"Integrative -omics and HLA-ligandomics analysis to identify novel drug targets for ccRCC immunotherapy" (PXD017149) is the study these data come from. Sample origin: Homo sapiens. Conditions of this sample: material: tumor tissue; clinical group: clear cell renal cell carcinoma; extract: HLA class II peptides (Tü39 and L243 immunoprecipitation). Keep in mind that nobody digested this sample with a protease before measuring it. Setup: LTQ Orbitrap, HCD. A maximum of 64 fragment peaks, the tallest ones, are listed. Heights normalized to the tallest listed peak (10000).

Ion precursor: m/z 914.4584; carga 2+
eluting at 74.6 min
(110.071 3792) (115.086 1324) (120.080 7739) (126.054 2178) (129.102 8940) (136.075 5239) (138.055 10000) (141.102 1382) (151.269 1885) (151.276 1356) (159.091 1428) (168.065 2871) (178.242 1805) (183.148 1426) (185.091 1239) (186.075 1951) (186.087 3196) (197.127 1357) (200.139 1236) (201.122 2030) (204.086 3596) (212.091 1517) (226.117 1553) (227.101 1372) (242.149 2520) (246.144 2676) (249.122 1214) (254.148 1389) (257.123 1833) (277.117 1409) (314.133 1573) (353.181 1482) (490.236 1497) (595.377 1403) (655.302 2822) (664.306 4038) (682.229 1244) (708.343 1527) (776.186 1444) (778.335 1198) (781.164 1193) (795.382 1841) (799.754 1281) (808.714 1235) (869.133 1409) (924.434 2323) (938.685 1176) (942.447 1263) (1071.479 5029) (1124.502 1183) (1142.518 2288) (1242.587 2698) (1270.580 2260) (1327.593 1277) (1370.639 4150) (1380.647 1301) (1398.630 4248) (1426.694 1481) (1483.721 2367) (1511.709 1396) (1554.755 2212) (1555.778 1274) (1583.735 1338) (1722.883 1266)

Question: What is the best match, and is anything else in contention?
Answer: {"EFGRFASFEAQGALANI": "secure"}

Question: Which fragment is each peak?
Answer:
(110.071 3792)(unassigned) (115.086 1324)(unassigned) (120.080 7739)(Imm-F) (126.054 2178)(unassigned) (129.102 8940)(unassigned) (136.075 5239)(unassigned) (138.055 10000)(unassigned) (141.102 1382)(unassigned) (151.269 1885)(unassigned) (151.276 1356)(unassigned) (159.091 1428)(unassigned) (168.065 2871)(unassigned) (178.242 1805)(unassigned) (183.148 1426)(unassigned) (185.091 1239)(unassigned) (186.075 1951)(unassigned) (186.087 3196)(unassigned) (197.127 1357)(unassigned) (200.139 1236)(unassigned) (201.122 2030)(unassigned) (204.086 3596)(unassigned) (212.091 1517)(unassigned) (226.117 1553)(unassigned) (227.101 1372)(unassigned) (242.149 2520)(int(GAL)) (246.144 2676)(y2) (249.122 1214)(a2) (254.148 1389)(unassigned) (257.123 1833)(int(AQG)) (277.117 1409)(b2) (314.133 1573)(unassigned) (353.181 1482)(unassigned) (490.236 1497)(b4) (595.377 1403)(unassigned) (655.302 2822)(b12-18(2+)) (664.306 4038)(b12(2+)) (682.229 1244)(unassigned) (708.343 1527)(b6) (776.186 1444)(unassigned) (778.335 1198)(b7-17) (781.164 1193)(unassigned) (795.382 1841)(b7) (799.754 1281)(unassigned) (808.714 1235)(unassigned) (869.133 1409)(unassigned) (924.434 2323)(b8-18) (938.685 1176)(unassigned) (942.447 1263)(b8) (1071.479 5029)(b9) (1124.502 1183)(b10-18) (1142.518 2288)(b10) (1242.587 2698)(a11) (1270.580 2260)(b11) (1327.593 1277)(b12) (1370.639 4150)(a13) (1380.647 1301)(b13-18) (1398.630 4248)(b13) (1426.694 1481)(unassigned) (1483.721 2367)(a14) (1511.709 1396)(b14) (1554.755 2212)(unassigned) (1555.778 1274)(unassigned) (1583.735 1338)(unassigned) (1722.883 1266)(unassigned)

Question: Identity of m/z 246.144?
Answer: Peak at m/z 246.144, assigned y2: the last 2 residues (NI), charge 1+.